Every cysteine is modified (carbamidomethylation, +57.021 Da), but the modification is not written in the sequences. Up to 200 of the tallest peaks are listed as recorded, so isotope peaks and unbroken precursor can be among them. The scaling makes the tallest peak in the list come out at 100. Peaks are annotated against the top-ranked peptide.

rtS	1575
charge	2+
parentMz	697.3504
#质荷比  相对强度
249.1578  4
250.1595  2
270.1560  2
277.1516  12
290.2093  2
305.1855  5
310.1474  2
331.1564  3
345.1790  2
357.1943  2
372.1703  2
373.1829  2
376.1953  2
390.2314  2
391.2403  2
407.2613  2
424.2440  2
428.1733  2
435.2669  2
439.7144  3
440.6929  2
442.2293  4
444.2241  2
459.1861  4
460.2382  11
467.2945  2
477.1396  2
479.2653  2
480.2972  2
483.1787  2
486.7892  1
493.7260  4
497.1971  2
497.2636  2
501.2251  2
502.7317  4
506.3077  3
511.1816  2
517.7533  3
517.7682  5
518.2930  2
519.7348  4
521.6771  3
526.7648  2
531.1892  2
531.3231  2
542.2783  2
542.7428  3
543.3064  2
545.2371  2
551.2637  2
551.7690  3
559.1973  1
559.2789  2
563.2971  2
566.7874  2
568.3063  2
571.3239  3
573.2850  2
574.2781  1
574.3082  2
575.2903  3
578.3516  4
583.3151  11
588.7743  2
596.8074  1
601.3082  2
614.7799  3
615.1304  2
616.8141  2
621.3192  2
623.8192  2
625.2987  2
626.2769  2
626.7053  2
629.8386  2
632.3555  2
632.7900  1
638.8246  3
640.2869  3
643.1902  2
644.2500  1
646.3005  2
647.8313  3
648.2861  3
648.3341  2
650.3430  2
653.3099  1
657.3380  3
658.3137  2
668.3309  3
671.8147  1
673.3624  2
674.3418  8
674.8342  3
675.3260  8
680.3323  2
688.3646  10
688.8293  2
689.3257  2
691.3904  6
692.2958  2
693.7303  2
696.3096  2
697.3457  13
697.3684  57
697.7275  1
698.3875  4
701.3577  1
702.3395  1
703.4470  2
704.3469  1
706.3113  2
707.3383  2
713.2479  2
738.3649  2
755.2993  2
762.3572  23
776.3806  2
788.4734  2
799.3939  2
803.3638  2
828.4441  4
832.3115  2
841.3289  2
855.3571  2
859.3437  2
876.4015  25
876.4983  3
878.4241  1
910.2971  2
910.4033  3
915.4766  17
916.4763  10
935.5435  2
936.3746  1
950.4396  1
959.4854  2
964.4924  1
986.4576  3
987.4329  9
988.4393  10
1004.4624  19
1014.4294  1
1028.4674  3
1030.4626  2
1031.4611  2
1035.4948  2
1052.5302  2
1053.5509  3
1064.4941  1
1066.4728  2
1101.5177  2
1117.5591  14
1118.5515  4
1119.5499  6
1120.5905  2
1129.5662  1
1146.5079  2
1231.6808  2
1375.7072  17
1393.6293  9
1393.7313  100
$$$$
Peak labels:
- 460.2382: y4
- 574.2781: y5 +N
- 675.3260: y6 +T
- 762.3572: y7 +S
- 876.4015: y8 +N
- 1004.4624: y9 +Q
- 502.7317: y9^2
- 559.2789: y10^2 +I
- 277.1516: b2 +YL
- 390.2314: b3 +I
- 518.2930: b4 +Q
- 345.1790: y3-18
- 442.2293: y4-18
- 986.4576: y9-18
- 987.4329: y9-17
- 493.7260: y9-18^2
- 701.3577: b6-18
- 702.3395: b6-17
- 249.1578: a2
- 688.8293: parent-17^2
- 697.3457: parent^2
- 428.1733: int NPES
- 689.3257: parent-17^2 iso1
- 988.4393: y9-17 iso1
Sequence: YLIQNSTNPESK
Match probability: 0.99
Runners-up: none close
PTMs: none
Elemental formula: C60H96N16O22
Theoretical neutral mass: 1392.6885 Da
Error: -1.6 ppm
Share of listed intensity explained: 24%
Precursor neutral mass: 1392.686 Da
Stretches of unproven order: Y1-L2, P9-K12

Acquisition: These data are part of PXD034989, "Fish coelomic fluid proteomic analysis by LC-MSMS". Proteins were subjected to digestion with trypsin. The spectra were recorded on timsTOF Pro.